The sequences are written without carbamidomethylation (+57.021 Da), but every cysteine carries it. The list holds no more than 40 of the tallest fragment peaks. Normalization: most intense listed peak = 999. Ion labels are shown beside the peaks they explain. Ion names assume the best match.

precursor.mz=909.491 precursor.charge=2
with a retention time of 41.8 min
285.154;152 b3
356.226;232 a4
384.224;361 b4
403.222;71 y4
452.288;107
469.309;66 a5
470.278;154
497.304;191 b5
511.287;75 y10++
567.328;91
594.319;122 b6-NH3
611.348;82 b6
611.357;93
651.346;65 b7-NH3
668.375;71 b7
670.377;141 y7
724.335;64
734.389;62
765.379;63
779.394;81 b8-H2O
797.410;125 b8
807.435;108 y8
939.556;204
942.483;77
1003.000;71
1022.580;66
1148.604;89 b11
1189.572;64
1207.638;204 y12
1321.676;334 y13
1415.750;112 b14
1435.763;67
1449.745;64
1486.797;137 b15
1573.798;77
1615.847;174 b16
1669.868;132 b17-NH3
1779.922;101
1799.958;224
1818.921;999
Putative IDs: {"GLNVLNGELTHPAVAEAL": "99%"}
Theoretical neutral mass: 1816.9683 Da
Share of listed intensity explained: 54%
Protein: Alanine dehydrogenase (CCNA_03689, A0A0H3CC84)
Protein positions: 341-358
Observed mass: 1816.967 Da
Termini: one end was not made by the enzyme
Order taken from the database: G1-N3, L9-T10, P12-V14, A17-L18

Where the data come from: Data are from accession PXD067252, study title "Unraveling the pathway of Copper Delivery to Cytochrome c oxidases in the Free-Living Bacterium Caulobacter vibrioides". organism=Caulobacter vibrioides NA1000. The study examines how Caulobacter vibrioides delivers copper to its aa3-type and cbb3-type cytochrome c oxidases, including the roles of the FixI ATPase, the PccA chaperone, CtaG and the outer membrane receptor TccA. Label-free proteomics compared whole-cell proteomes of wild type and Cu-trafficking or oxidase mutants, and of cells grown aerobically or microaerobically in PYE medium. Sample details: strain: NA1000; material: whole cells. Peptides were generated by digestion with trypsin. Instrument: timsTOF Pro.